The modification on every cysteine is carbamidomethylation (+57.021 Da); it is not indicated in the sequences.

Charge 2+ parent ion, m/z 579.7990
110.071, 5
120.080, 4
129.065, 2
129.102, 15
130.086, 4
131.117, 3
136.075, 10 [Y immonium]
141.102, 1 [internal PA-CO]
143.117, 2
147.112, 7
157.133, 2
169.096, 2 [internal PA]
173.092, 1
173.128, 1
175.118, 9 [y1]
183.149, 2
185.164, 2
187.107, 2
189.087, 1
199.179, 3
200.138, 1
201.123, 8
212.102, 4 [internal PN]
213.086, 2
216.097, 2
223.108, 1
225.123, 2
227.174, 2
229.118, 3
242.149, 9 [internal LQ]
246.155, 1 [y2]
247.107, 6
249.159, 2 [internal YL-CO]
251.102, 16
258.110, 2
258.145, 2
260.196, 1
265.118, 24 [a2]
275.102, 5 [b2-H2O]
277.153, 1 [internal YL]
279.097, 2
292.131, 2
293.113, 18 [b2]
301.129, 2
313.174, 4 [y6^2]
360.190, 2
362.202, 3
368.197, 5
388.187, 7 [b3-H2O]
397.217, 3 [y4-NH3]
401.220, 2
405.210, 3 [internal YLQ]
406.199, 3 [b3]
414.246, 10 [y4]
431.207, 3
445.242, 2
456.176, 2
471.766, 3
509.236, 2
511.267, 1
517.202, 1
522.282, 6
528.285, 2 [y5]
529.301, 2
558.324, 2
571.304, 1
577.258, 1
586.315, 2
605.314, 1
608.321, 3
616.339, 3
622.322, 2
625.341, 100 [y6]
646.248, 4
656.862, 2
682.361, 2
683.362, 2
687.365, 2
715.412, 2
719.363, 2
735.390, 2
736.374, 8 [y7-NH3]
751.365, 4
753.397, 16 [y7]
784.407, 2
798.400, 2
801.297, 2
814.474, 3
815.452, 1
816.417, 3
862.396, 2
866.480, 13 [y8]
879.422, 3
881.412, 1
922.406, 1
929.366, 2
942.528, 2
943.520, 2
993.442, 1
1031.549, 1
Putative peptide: EYLQPNPAAR - 99%
PTMs: none
Chemical formula: C51H79N15O16
Calculated mass: 1157.5829 Da
Explained intensity: 54%
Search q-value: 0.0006
Probable co-eluting peptide: ASSVVVSGTPVR (2+, m/z 579.83): y6 616.339, b8 687.365, y7 715.412, y8 814.474

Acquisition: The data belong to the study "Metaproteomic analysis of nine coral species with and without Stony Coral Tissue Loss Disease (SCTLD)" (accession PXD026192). Conditions of this sample: organism: Dichocoenia stokesii; material: coral nubbin (tissue with skeleton). Enzyme: trypsin. The data come from Orbitrap Fusion Lumos.